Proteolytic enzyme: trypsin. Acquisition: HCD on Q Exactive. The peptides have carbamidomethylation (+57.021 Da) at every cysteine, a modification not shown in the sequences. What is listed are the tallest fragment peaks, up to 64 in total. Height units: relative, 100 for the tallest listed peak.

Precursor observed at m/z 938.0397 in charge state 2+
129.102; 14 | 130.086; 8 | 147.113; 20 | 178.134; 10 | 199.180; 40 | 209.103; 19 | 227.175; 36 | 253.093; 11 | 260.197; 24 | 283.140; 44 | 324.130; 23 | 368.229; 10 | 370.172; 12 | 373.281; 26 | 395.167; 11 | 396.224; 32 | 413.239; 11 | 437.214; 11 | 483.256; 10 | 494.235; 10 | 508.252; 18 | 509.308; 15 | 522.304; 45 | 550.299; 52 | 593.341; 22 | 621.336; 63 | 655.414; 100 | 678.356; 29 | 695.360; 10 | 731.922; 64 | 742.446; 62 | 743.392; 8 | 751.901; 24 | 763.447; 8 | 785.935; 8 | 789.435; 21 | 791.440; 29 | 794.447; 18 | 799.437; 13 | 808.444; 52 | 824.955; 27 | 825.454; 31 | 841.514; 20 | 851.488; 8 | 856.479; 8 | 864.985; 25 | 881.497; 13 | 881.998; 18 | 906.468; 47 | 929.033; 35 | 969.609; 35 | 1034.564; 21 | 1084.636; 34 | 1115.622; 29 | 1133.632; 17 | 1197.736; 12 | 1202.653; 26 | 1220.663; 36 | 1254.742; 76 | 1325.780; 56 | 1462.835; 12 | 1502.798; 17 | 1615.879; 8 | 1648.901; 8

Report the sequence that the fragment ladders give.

Taking the precursor at m/z 938.0397 with its charge of 2+, we get a neutral mass of 1874.065 Da.

y series from the C-terminal end, starting value H2O + H+ (19.018):
y1 147.113: +128.095 = K
y2 260.197: +113.084 = L/I
y3 373.281: +113.084 = L/I
y 655.414: +282.133 = an unresolved gap
y 742.446: +87.032 = S
y 841.514: +99.068 = V
y 969.609: +128.095 = K
y 1084.636: +115.027 = D
y 1254.742: +170.106 = a gap that may be A + V, or G + L/I (this step gives no order)
y 1325.780: +71.038 = A
y 1462.835: +137.055 = H
y 1648.901: +186.066 = a gap that may be W, or A + D, or E + G (this step gives no order)
Step from the final y ion to the whole peptide (MH+): 226.17 = possibly L/I + L/I

b ladder, starting at 1.007 for a proton, read from the N-terminus:
b2 227.175: +226.168 = possibly L/I + L/I
b 413.239: +186.064 = a gap that may be W, or A + D, or E + G (this step gives no order)
b 550.299: +137.060 = H
b 621.336: +71.037 = A
b 678.356: +57.020 = G
b 791.440: +113.084 = L/I
b 906.468: +115.028 = D
b 1034.564: +128.096 = K
b 1133.632: +99.068 = V
b 1220.663: +87.031 = S
b 1502.798: +282.135 = an unresolved gap
b 1615.879: +113.081 = L/I
Subtract the last b ion from the whole peptide (MH+, less water): 241.18 = a gap that may be K + L/I (this step gives no order)

Partial sequence: <gap 226.168><gap 186.064>HAGLDKVS<gap 282.135>LLK. Mass does not tell L from I, so L stands for either.

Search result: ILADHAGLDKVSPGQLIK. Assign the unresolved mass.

IL weighs 226.168, for the gap of 226.168.
AD weighs 186.064, for the gap of 186.064.
PGQ weighs 282.133, for the gap of 282.135.
The whole peptide comes to 1874.063 Da, against 1874.065 measured.

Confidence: 0.99
Ion assignments: 129.102 -> y1-H2O | 130.086 -> y1-NH3 | 147.113 -> y1 | 199.180 -> a2 | 209.103 -> int. HA | 227.175 -> b2 | 253.093 -> int. DH | 260.197 -> y2 | 283.140 -> int. PGQ | 324.130 -> int. ADH | 370.172 -> int. SPGQ | 373.281 -> y3 | 395.167 -> int. ADHA | 396.224 -> int. PGQL | 413.239 -> b4 | 437.214 -> int. LADH | 509.308 -> int. PGQLI | 522.304 -> a5 | 550.299 -> b5 | 593.341 -> a6 | 621.336 -> b6 | 655.414 -> y6 | 678.356 -> b7 | 731.922 -> y14 2+ | 742.446 -> y7 | 743.392 -> b15-NH3 2+ | 751.901 -> b15 2+ | 763.447 -> a8 | 789.435 -> y15 2+ | 791.440 -> b8 | 799.437 -> b16-H2O 2+ | 808.444 -> b16 2+ | 824.955 -> y16 2+ | 825.454 -> y16 2+ 13C | 841.514 -> y8 | 856.479 -> b17-NH3 2+ | 864.985 -> b17 2+ | 881.497 -> y17 2+ | 881.998 -> y17 2+ 13C | 906.468 -> b9 | 929.033 -> precursor-H2O 2+ | 969.609 -> y9 | 1034.564 -> b10 | 1084.636 -> y10 | 1115.622 -> b11-H2O | 1133.632 -> b11 | 1202.653 -> b12-H2O | 1220.663 -> b12 | 1254.742 -> y12 | 1325.780 -> y13 | 1462.835 -> y14 | 1502.798 -> b15 | 1615.879 -> b16 | 1648.901 -> y16